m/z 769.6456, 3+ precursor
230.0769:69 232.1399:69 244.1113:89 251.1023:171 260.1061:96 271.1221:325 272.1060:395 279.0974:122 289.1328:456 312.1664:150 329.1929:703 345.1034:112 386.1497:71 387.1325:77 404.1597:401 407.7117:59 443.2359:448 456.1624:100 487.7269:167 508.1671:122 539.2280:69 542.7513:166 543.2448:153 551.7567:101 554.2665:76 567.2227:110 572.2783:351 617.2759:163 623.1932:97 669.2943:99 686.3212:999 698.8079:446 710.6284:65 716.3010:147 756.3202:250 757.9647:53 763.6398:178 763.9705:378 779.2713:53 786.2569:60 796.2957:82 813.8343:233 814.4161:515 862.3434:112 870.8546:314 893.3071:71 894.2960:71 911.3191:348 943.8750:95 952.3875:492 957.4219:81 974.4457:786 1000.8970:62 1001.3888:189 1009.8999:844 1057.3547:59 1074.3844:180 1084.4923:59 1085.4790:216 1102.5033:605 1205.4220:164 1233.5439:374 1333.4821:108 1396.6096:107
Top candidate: C[Carbamidomethyl]KDYNDDYMQC[Carbamidomethyl]KNENPGR
Conf.: 99%
Matched intensity: 97% | From protein: NADH-ubiquinone oxidoreductase (CTHT_0010950, G0S0R3) | Protein positions: 47-64 | Taxon: Chaetomium thermophilum | Observed mass: 2305.915 Da | Residues the ladder does not order: G17-R18
Annotated peaks: y6 = 686.3212; y16++ = 1009.8999; y8 = 974.4457; y3 = 329.1929; y9 = 1102.5033; y7 = 814.4161; y15++ = 952.3875; b2 = 289.1328; y4 = 443.2359; y11++ = 698.8079; b3 = 404.1597; b2-NH3 = 272.1060; precursor-NH3+++ = 763.9705; y10 = 1233.5439; y5 = 572.2783; b7 = 911.3191; b2-H2O = 271.1221; y14++ = 870.8546; y12++ = 756.3202; y13++ = 813.8343; y9-NH3 = 1085.4790; y16-NH3++ = 1001.3888; b8 = 1074.3844; precursor-H2O+++ = 763.6398; int DY-CO = 251.1023; y8++ = 487.7269; y9-H2O++ = 542.7513; b9 = 1205.4220; y10++ = 617.2759; y9-NH3++ = 543.2448; y3-NH3 = 312.1664; y17+++ = 716.3010; int DY = 279.0974; int DYND = 508.1671; int NDD = 345.1034; y14-NH3++ = 862.3434; b4 = 567.2227; b10 = 1333.4821; y11 = 1396.6096; y9++ = 551.7567; b7++ = 456.1624; y6-NH3 = 669.2943; int MQ = 260.1061; y15-NH3++ = 943.8750; b6 = 796.2957; y8-NH3 = 957.4219; b3-NH3 = 387.1325; y5-H2O = 554.2665; b7-NH3 = 894.2960; b7-H2O = 893.3071; b3-H2O = 386.1497; a4 = 539.2280; y2 = 232.1399; int ND = 230.0769; y16-H2O++ = 1000.8970; b8-NH3 = 1057.3547; y7++ = 407.7117; y9-H2O = 1084.4923; b6-NH3 = 779.2713

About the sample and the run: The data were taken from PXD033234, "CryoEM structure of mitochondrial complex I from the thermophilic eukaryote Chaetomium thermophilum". Species sampled: Thermochaetoides thermophila. Conditions of this sample: material: purified mitochondrial complex I. Enzyme: trypsin. Recorded with HCD fragmentation (instrument: Orbitrap Fusion Lumos).